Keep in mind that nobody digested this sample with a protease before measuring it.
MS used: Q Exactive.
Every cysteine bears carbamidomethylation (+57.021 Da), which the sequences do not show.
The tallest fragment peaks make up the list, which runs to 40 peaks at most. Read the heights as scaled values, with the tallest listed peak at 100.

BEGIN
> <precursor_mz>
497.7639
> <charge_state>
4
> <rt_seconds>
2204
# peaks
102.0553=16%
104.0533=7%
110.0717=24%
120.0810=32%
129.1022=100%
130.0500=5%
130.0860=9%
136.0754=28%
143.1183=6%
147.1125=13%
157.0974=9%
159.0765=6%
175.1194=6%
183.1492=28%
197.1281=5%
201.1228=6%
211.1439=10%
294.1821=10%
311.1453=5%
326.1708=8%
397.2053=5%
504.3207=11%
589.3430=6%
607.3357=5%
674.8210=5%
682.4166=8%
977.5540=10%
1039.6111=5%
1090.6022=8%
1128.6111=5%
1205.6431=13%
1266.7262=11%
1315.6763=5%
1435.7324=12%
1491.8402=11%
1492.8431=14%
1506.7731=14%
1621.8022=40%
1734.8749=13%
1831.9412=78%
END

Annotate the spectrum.
m/z 147.1125: y1
m/z 294.1821: y2
m/z 504.3207: y4
m/z 1205.6431: y10
m/z 1435.7324: y12
m/z 1506.7731: y13
m/z 1621.8022: y14
m/z 1734.8749: y15
m/z 1831.9412: y16
m/z 157.0974: b2
m/z 130.0860: y1-NH3
m/z 129.1022: a2
m/z 183.1492: PL-CO internal
m/z 197.1281: VP internal
m/z 211.1439: PL internal
m/z 326.1708: PLD internal
m/z 397.2053: PLDA internal
m/z 102.0553: imm E
m/z 120.0810: imm F

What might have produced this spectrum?
GVPLDATEDSKKNEPIFK
Assignment confidence: very high

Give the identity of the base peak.
The peak at m/z 129.1022 belongs to a2, i.e. the first 2 residues (GV), charge 1+, minus CO.

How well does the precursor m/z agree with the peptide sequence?
The calculated value is m/z 497.7638, and the resulting error is +0.1 ppm.

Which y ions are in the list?
y1, y2, y4, y10, y12, y13, y14, y15 and y16.